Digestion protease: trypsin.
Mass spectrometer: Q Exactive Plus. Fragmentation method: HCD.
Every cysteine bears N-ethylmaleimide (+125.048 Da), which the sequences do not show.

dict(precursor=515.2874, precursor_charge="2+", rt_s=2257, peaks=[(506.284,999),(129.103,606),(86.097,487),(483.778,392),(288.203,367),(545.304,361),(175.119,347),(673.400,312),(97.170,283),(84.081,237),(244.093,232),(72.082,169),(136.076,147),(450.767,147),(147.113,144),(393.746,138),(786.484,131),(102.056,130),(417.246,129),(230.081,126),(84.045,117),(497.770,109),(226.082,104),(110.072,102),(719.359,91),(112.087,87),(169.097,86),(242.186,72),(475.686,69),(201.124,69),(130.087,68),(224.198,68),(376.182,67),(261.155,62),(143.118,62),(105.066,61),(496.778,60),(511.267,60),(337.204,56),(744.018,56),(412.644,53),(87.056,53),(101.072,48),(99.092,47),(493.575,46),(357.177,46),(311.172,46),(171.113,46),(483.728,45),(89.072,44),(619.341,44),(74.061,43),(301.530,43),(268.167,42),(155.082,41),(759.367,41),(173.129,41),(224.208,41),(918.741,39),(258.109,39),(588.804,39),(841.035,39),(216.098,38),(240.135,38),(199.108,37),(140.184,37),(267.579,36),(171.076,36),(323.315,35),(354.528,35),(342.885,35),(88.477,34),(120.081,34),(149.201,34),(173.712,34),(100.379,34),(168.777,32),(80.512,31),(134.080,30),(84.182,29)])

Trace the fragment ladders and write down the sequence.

Precursor m/z 515.2874, charge 2+, neutral mass 1028.560 Da.

Reading the y ions from the C-terminus, with water plus a proton (19.018) as the start:
y1 175.119: +156.101 = R
y2 288.203: +113.084 = L/I
y3 417.246: +129.043 = E
y4 545.304: +128.058 = Q
y5 673.400: +128.096 = K
y6 786.484: +113.084 = L/I
Intact peptide (MH+) less the final y ion: 243.08 = a gap that could be D + Q, or E + N, or G + W

b series | from N-terminus | start H+ (1.007):
b2 244.093: +243.086 = a gap that could be D + Q, or E + N, or G + W
b3 357.177: +113.084 = L/I

Combined: <243.086>LKQELR. These steps give only the mass of each gap. Leu and Ile weigh the same, so both are written L.

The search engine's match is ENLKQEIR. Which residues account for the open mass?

243.086: EN, 243.086 by calculation
Whole peptide: calculated 1028.561 Da, measured 1028.560.

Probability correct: 99%
Peak identities:
- Imm-E-18, 84.045
- Imm-K-17, 84.081
- Imm-L/I, 86.097
- Imm-N, 87.056
- Imm-Q, 101.072
- a1, 102.056
- Imm-R-17, 112.087
- y1, 175.119
- a2, 216.098
- b2-18, 226.082
- int. LK, 242.186
- b2, 244.093
- int. QE, 258.109
- y2, 288.203
- y5^2+, 337.204
- b3, 357.177
- y6^2+, 393.746
- y3, 417.246
- y7^2+, 450.767
- parent-18^2+, 506.284
- y4, 545.304
- y5, 673.400
- y6, 786.484